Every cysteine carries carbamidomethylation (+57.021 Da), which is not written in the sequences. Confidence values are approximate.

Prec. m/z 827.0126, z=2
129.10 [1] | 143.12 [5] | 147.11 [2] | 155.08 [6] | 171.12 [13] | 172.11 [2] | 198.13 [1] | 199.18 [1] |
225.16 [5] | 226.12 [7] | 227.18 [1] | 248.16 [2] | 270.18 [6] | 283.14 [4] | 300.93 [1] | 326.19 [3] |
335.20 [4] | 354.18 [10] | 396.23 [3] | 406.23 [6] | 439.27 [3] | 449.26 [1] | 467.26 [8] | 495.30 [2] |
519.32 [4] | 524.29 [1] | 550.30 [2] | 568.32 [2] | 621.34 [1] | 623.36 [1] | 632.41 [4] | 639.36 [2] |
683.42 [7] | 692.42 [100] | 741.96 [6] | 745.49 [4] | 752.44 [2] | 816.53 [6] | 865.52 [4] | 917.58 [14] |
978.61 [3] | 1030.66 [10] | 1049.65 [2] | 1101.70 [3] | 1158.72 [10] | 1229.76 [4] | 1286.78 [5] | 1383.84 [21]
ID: GLVPGAGALTALLIASTK
Assignment confidence: 99%
PTMs: none; Elemental formula: C75H133N19O22; Error: +14.1 ppm; Matched intensity: 88%; Bonds covered: 16 of 17; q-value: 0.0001; Precursor neutral mass: 1652.011 Da; Residues whose order the peaks leave open: G1-L2
Fragment assignments: 147.11 [y1], 248.16 [y2], 335.20 [y3], 406.23 [y4], 519.32 [y5], 632.41 [y6], 745.49 [y7], 816.53 [y8], 917.58 [y9], 1030.66 [y10], 1101.70 [y11], 1158.72 [y12], 1229.76 [y13], 1286.78 [y14], 1383.84 [y15], 692.42 [y15^2], 741.96 [y16^2], 171.12 [b2], 270.18 [b3], 495.30 [b6], 623.36 [b8], 129.10 [y1-H2O], 683.42 [y15-H2O^2], 143.12 [a2], 155.08 [internal-PG], 199.18 [internal-LL-CO], 226.12 [internal-PGA], 227.18 [internal-LL], 283.14 [internal-PGAG], 354.18 [internal-PGAGA], 467.26 [internal-PGAGAL]

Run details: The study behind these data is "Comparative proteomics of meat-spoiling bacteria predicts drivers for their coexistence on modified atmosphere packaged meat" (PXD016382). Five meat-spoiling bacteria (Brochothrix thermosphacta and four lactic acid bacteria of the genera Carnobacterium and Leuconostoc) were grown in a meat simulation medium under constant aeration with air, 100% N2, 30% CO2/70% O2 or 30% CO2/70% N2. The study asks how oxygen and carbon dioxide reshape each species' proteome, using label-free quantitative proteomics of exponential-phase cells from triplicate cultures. Sample conditions: material: bacterial cells; medium: meat simulation medium; time: exponential growth phase. Enzyme used for proteolysis: trypsin. For these measurements the instrument was Q Exactive HF-X and fragmentation was done by HCD.